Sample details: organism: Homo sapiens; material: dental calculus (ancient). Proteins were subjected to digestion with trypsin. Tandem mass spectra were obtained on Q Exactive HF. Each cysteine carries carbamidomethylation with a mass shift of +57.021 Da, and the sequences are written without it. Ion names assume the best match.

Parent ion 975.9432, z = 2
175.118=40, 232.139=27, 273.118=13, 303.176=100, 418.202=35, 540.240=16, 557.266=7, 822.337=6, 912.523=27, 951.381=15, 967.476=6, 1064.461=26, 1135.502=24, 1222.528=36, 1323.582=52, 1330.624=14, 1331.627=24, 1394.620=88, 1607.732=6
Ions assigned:
175.118  y(1) +R
232.139  y(2) +G
303.176  y(3) +A
418.202  y(4) +N(+0.98)
822.337  y(7) +M(+15.99)EQ
951.381  y(8) +E
1064.461  y(9) +L
1135.502  y(10) +A
1222.528  y(11) +S
1323.582  y(12) +T
1394.620  y(13) +A
1607.732  y(16) +GGV
273.118  b(3) +ASN
557.266  b(7)
1330.624  y(13)-64
540.240  b(7)-17
Plausible peptides:
- ASNAGGVATSALEM(+15.99)EQN(+0.98)AGR 98%
Formula: C76H127N25O33S | Theoretical neutral mass: 1949.8749 Da | Explained intensity: 90% | Backbone bonds with an ion: 13 of 19